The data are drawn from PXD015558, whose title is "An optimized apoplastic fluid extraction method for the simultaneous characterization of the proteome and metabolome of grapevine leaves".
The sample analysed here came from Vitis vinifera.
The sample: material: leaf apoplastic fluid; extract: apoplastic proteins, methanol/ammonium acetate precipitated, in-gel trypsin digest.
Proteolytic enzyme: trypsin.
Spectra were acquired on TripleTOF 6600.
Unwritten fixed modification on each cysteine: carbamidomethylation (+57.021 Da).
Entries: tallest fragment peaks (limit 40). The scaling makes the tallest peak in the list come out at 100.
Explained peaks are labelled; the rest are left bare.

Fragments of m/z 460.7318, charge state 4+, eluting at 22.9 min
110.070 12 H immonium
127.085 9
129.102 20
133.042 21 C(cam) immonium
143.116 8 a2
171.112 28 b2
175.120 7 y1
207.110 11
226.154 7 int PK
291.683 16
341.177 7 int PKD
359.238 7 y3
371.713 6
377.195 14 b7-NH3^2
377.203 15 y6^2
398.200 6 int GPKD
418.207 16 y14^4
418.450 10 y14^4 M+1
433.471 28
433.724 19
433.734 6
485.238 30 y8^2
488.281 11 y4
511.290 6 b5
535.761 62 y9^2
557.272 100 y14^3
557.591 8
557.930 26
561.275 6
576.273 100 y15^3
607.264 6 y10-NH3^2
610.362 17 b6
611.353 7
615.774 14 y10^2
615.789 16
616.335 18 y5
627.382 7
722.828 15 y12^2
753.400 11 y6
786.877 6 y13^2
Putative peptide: LGPKDVCTSEHQELAR - 99%
Modified residues: only the fixed ones
Chemical formula: C76H126N24O27S
Calculated mass: 1838.8945 Da
Precursor error: +2.0 ppm
Matched intensity: 75%
Bonds covered: 13 of 15
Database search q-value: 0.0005
Order not fixed by the main ion series: S9-E10, L14-A15